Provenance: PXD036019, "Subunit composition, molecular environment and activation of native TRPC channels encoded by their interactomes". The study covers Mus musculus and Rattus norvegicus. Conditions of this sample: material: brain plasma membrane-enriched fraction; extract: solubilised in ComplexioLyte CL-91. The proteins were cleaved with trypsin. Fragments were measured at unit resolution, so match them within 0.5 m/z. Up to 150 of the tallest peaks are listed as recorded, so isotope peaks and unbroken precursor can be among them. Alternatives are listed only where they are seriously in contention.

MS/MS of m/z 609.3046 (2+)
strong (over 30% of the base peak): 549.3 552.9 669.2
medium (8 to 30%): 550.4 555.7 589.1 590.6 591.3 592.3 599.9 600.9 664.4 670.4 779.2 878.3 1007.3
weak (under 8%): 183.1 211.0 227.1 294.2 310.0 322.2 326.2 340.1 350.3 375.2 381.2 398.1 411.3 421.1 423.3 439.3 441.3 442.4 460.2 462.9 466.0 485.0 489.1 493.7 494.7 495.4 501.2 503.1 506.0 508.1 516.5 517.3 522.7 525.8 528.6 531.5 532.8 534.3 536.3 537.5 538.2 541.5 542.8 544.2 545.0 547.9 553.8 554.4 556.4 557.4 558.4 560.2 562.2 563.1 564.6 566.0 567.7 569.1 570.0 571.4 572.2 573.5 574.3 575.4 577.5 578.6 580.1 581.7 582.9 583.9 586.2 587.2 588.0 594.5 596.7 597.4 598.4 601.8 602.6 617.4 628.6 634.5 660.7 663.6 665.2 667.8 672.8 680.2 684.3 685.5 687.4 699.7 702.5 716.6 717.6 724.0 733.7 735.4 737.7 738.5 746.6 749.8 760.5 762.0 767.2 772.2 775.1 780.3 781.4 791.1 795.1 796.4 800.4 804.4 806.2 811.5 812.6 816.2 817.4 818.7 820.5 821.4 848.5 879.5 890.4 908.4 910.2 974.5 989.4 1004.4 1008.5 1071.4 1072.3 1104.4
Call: LPEVDDPAAYK, near certain, 99%
Chemical formula: C55H84N12O19 | Share of listed intensity explained: 49% | Bond coverage: 9 of 10 | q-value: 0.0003 | Protein: Receptor-type tyrosine-protein phosphatase N2 (Ptprn2, Q63475) | Precursor neutral mass: 1216.595 Da | Residues the ladder does not order: P7-A8
Identified fragments:
ion	m/z
a2	183.1
b2	211.0
y2	310.0
b3	340.1
y3	381.2
b4	439.3
y5	549.3
y5 isotope	550.4
y10++	552.9
precursor-H2O++	599.9
y6	664.4
y6 isotope	665.2
b6	669.2
b6 isotope	670.4
y7	779.2
y7 isotope	780.3
y8	878.3
b9-H2O	890.4
b9	908.4
y9-H2O	989.4
y9	1007.3
y9 isotope	1008.5
b10	1071.4
b10 isotope	1072.3
y10	1104.4